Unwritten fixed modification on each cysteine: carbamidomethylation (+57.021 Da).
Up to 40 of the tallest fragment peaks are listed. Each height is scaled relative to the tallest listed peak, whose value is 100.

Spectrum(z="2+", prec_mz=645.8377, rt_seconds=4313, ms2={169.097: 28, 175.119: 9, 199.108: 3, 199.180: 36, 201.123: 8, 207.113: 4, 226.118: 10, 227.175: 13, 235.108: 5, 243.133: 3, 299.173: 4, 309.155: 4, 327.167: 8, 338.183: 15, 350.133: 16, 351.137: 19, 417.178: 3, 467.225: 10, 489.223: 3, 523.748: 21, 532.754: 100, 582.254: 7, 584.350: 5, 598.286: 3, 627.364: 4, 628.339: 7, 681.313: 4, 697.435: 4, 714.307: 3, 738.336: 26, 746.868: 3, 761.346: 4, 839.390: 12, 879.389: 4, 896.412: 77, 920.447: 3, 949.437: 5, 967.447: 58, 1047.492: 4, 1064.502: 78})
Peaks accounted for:
169.097 internal-PA
175.119 y1
199.180 a2
226.118 internal-PAG
227.175 b2
327.167 internal-PAGT
338.183 y2
467.225 y3
523.748 y10-H2O++
532.754 y10++
582.254 y4
738.336 y6
839.390 y7
879.389 y8-NH3
896.412 y8
949.437 y9-H2O
967.447 y9
1064.502 y10
Candidate: IIPAGTGVDEYR
Reliability: 0.99
Mods: none; Mass error: -0.6 ppm; Bond coverage: 9 of 11; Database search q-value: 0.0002; Source protein: DNA-directed RNA polymerase subunit beta' (rpoC, O67763); Protein positions: 1541-1552; Precursor neutral mass: 1289.661 Da; Peptide ends: one end was not made by the enzyme; Residues the ladder does not order: G7-V8

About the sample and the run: The sample originates from Aquifex aeolicus. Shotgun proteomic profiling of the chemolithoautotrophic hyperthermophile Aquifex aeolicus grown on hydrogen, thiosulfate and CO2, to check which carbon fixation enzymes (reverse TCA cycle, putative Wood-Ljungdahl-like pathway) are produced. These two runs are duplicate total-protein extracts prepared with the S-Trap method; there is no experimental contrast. Recorded for this sample: strain: VF5; material: cells; medium: SME mineral medium with thiosulfate under H2/CO2; time: late exponential phase; extract: total protein extract (5% SDS), S-Trap digestion. enzyme=trypsin. Acquisition: HCD on Q Exactive.